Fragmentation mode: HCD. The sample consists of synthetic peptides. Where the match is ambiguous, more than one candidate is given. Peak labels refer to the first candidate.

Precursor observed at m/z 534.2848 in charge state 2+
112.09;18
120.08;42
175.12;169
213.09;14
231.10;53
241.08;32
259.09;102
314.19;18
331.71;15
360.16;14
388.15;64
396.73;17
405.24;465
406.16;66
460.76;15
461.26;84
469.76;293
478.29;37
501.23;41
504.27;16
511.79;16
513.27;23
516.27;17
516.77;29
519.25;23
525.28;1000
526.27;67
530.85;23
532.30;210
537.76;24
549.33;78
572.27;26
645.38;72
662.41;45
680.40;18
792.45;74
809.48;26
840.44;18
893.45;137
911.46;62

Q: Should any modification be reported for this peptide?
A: No, none.

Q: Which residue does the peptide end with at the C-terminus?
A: Arginine, i.e. R.

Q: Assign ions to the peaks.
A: 175.12 -> y1, 478.29 -> y3, 549.33 -> y4, 662.41 -> y5, 331.71 -> y5(2+), 809.48 -> y6, 405.24 -> y6(2+), 469.76 -> y7(2+), 259.09 -> b2, 406.16 -> b3, 519.25 -> b4, 893.45 -> b7, 314.19 -> y2-NH3, 461.26 -> y3-NH3, 532.30 -> y4-NH3, 645.38 -> y5-NH3, 792.45 -> y6-NH3, 396.73 -> y6-NH3(2+), 460.76 -> y7-H2O(2+), 241.08 -> b2-H2O, 388.15 -> b3-H2O, 501.23 -> b4-H2O, 572.27 -> b5-H2O, 231.10 -> a2, 525.28 -> prec-H2O(2+), 112.09 -> imm R-NH3, 120.08 -> imm F

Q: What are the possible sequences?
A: EEFLAFRR (prob. 99%)

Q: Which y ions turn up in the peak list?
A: y1, y3, y4, y5, y6 and y7.

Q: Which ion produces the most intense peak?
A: The peak at m/z 525.28 is assigned to prec-H2O(2+), which represents the whole peptide after loss of water.

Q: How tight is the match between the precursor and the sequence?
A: m/z calculated: 534.2853. Resulting error: -0.9 ppm.